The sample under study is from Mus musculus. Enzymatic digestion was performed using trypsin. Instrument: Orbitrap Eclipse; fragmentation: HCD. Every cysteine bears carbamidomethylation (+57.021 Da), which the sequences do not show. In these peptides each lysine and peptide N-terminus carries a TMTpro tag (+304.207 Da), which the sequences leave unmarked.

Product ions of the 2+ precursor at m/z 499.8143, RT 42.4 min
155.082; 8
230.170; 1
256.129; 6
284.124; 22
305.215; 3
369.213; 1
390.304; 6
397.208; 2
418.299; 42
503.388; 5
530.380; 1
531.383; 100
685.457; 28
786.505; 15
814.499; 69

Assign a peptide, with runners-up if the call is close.
LLPTGPP
Probability correct: 90%

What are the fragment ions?
155.082 (internal-GP), 256.129 (internal-PTG), 305.215 (whole tag), 369.213 (internal-LPTG), 390.304 (a1), 418.299 (b1), 503.388 (a2), 531.383 (b2), 786.505 (b5)

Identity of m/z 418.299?
The peak at m/z 418.299 is the ion b1, which here means the first residue (L), charge 1+.